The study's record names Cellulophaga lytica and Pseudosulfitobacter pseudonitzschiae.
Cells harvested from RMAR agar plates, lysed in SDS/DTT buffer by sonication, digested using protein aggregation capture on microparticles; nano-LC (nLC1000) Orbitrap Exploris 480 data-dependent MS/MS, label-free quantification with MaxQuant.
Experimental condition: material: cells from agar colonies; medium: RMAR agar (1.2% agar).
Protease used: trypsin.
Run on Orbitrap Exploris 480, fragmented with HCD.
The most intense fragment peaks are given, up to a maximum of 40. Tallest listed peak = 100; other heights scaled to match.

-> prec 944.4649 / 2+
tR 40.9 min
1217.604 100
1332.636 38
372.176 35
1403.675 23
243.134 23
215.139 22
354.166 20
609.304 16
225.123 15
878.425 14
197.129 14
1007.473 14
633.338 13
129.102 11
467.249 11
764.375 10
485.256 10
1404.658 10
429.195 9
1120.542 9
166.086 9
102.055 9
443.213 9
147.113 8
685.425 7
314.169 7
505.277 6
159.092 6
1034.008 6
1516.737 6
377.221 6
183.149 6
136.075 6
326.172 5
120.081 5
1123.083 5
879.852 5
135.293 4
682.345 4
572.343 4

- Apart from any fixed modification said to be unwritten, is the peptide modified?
  No, nothing to report.

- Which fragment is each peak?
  {"1217.604": "y11", "1332.636": "y12", "372.176": "b3", "1403.675": "y13", "243.134": "b2", "215.139": "a2", "354.166": "b3-H2O", "609.304": "y11^2", "225.123": "b2-H2O", "878.425": "y8", "1007.473": "y9", "633.338": "y6", "129.102": "y1-H2O", "467.249": "b4-H2O", "764.375": "y7", "485.256": "b4", "429.195": "int ELAD", "1120.542": "y10", "102.055": "a1", "147.113": "y1", "314.169": "int ELA", "505.277": "y4", "1516.737": "y14", "377.221": "y3", "326.172": "int DPL"}

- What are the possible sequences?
  EIELADPLENMGAQMVK 99%

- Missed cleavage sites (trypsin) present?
  It has none.

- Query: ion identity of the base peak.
  m/z 1217.604 is assigned as y11, that is, the last 11 residues (PLENMGAQMVK), charge 1+.

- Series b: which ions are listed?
  b2, b3 and b4.

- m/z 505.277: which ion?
  m/z: 505.277 | Ion: y4 | Description: the last 4 residues (QMVK), charge 1+